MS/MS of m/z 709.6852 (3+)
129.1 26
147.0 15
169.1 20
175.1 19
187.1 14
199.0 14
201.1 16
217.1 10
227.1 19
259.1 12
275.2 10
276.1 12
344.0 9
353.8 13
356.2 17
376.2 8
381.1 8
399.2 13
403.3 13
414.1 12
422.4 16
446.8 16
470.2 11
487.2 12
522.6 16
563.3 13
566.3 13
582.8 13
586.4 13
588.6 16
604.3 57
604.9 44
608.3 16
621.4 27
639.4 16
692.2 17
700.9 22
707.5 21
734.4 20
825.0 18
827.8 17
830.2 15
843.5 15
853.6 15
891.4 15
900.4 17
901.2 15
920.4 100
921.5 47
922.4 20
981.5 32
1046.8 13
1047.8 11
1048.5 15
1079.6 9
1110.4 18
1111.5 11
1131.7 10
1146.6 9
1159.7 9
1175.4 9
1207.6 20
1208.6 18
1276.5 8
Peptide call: MREFGIADPEEIMWFKK
Match probability: 99%
PTMs: none; Formula: C98H147N23O26S2; Calculated mass: 2126.0329 Da; Error: +0.4 ppm; Cleavages seen: 9 of 16; Protein: Peroxisomal acyl-coenzyme A oxidase 1 (Acox1, Q9R0H0); Species: Mus musculus; Neutral mass: 2126.034 Da; Stretches of unproven order: M1-G5, A7-D8, E11-M13
Marked peaks:
* 129.1 = y1-H2O
* 147.0 = y1
* 275.2 = y2
* 399.2 = b3-H2O
* 403.3 = b7++ or y9+++
* 422.4 = y3
* 604.3 = y9++
* 608.3 = y4
* 621.4 = b5
* 734.4 = b6
* 853.6 = b14++
* 920.4 = b8 or y15++
* 981.5 = y7
* 1110.4 = y8
* 1111.5 = y8 M+1
* 1146.6 = b10
* 1207.6 = y9
* 1208.6 = y9 M+1

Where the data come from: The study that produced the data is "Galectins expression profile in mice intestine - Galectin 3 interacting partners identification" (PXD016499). Sample origin: Mus musculus. Protein digestion was performed with trypsin. Precursor fragmentation: HCD. Fragment masses are of low resolution, good to about 0.5 m/z.